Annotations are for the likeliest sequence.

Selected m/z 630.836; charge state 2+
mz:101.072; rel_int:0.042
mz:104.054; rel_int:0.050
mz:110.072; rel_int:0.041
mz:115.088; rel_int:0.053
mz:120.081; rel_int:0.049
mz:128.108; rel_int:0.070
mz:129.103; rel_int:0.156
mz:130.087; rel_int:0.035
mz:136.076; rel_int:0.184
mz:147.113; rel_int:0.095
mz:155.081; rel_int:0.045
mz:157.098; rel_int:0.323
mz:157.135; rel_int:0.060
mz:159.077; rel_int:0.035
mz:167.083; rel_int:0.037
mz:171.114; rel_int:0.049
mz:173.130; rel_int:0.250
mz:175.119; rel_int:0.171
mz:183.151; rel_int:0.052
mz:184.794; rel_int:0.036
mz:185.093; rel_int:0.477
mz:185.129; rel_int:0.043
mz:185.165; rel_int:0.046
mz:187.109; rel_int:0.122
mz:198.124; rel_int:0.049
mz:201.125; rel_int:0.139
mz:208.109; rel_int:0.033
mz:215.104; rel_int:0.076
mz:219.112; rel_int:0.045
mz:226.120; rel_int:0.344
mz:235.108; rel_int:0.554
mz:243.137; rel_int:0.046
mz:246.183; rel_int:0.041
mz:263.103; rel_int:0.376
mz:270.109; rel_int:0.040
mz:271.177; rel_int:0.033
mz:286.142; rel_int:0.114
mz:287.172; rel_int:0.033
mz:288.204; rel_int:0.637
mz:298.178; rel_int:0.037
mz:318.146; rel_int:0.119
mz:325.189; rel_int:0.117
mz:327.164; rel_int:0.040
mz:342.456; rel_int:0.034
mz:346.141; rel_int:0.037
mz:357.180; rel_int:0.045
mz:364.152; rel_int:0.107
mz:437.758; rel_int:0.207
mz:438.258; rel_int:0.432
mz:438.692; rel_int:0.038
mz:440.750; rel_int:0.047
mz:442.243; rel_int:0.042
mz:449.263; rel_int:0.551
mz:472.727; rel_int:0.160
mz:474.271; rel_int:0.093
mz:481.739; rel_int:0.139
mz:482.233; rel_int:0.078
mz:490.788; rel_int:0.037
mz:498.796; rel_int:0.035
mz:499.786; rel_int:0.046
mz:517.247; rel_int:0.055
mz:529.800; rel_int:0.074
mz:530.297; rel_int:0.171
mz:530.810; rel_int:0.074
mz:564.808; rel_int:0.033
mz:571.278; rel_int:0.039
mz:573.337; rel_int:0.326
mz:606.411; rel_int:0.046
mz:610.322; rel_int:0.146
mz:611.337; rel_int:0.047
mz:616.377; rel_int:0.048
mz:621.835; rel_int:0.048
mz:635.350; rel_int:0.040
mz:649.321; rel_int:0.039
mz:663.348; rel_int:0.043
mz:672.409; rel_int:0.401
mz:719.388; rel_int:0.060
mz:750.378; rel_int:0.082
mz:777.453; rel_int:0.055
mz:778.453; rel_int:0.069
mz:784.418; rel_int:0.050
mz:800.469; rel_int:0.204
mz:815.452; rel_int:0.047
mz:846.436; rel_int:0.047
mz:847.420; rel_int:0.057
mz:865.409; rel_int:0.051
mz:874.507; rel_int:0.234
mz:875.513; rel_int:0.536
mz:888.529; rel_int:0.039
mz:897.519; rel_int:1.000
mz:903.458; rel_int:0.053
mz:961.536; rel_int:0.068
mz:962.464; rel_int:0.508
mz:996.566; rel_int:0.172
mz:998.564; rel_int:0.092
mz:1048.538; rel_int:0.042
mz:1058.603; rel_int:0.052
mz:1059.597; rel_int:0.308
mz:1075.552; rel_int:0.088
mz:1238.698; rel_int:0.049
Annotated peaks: y1+ 175.119; y2+ 288.204; y4+ 474.271; y5+ 573.337; y5++ 287.172; y6+ 672.409; y7+ 800.469; y8+ 897.519; y8++ 449.263; y9+ 998.564; y9++ 499.786; b2+ 263.103; b3+ 364.152; y2-NH3+ 271.177; y8-NH3++ 440.750; y10-NH3++ 564.808; b3-H2O+ 346.141; a2+ 235.108; precursor-H2O++ 621.835; internal VAD 286.142; internal PQV 325.189; internal PQVVAD 610.322; immonium Q 101.072; immonium F 120.081
Proposed peptide: DFTPQVVADIR (0.99)
Monoisotopic mass: 1259.6510 Da
Explained intensity: 40%
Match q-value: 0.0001
Protein: Proline--tRNA ligase (proS, A0A1M6B4B7)
Location: 377-387
Order taken from the database: D1-F2, A8-D9

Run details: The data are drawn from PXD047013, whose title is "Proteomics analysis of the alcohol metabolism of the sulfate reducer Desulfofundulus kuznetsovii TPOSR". Organism of origin: Desulfofundulus sp. TPOSR. Sample details: strain: TPOSR (DSM 110707); genome: GCF_011393055.1; material: cells; treatment: lactate (20 mM) as electron donor; time: mid-exponential phase. Proteolysis: trypsin. Fragment spectra were generated by HCD and measured on Orbitrap Exploris 480.